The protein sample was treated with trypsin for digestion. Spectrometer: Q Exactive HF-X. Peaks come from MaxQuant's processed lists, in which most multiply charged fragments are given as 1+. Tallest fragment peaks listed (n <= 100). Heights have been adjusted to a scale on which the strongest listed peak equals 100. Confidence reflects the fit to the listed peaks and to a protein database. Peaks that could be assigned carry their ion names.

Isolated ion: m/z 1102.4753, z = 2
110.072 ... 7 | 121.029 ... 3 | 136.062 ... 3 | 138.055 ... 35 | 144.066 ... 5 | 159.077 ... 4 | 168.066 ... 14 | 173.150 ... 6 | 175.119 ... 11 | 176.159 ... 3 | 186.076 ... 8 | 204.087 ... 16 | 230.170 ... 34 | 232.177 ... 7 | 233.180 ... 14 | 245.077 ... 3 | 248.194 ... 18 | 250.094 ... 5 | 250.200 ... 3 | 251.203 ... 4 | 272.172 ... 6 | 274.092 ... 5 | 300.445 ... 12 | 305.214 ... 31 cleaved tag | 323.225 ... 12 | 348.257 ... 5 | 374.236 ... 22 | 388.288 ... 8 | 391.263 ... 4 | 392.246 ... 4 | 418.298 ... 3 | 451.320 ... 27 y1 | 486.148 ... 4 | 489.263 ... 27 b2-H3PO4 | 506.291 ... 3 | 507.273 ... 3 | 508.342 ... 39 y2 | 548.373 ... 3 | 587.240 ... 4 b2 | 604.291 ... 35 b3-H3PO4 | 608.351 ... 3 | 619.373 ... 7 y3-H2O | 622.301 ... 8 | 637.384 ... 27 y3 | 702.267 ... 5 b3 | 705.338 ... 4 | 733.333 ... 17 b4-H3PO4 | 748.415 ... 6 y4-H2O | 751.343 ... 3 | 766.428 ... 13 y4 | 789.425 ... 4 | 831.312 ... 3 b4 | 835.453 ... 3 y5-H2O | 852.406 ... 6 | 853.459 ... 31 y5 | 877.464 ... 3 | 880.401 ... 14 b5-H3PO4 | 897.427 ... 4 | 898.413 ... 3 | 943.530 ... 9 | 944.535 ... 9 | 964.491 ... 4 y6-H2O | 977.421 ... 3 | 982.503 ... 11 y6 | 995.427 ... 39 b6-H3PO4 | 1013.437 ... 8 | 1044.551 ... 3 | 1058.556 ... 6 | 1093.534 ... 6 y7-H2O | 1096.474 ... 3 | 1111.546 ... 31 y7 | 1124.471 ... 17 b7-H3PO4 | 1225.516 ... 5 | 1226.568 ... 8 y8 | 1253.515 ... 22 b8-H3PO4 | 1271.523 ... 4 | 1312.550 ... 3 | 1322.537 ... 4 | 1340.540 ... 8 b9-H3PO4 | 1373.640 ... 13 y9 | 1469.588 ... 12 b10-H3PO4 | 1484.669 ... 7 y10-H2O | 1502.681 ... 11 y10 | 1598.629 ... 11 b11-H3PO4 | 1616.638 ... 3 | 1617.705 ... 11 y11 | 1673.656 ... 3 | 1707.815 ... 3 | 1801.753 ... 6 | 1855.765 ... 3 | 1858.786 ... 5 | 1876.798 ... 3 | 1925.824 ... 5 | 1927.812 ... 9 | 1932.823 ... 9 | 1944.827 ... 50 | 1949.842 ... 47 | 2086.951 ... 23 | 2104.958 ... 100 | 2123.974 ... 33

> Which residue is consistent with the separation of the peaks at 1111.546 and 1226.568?
Gap of 115.022 observed, consistent with residue mass 115.027 for aspartate (D).

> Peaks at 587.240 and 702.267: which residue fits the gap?
The spacing of 115.027 matches aspartate (D), whose residue mass is 115.027.

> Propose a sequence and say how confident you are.
[+304.2071]-S[+79.9663]DDEFDEESEEGK[+304.2071] (secure, 99%)